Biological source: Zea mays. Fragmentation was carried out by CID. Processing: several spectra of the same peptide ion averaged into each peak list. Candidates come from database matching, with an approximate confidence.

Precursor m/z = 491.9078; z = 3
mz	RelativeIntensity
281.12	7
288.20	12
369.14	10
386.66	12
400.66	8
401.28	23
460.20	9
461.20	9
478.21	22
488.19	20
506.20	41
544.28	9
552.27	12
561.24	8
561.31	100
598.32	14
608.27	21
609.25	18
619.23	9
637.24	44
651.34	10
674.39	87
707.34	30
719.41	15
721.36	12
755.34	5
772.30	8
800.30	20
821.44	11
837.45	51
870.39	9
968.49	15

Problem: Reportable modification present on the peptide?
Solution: The answer is yes: carbamidomethylation on C9.

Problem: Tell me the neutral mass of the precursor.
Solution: Taking the proton mass 1.00728 off the m/z and then multiplying by 3 gives 1472.702 Da.

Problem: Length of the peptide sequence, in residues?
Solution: 12 residues in total.

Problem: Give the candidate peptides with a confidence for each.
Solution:
1. SGHSHMYLC(cam)LLR	0.99

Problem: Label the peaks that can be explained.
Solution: 288.20 y2; 369.14 b4; 400.66 b7 2+; 401.28 y3; 478.21 a5; 488.19 b5-H2O; 506.20 b5; 544.28 y4-NH3; 561.31 y4; 609.25 a6; 619.23 b6-H2O; 637.24 b6; 674.39 y5; 772.30 a7; 800.30 b7; 837.45 y6; 968.49 y7

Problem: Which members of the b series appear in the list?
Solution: b4, b5, b6 and b7.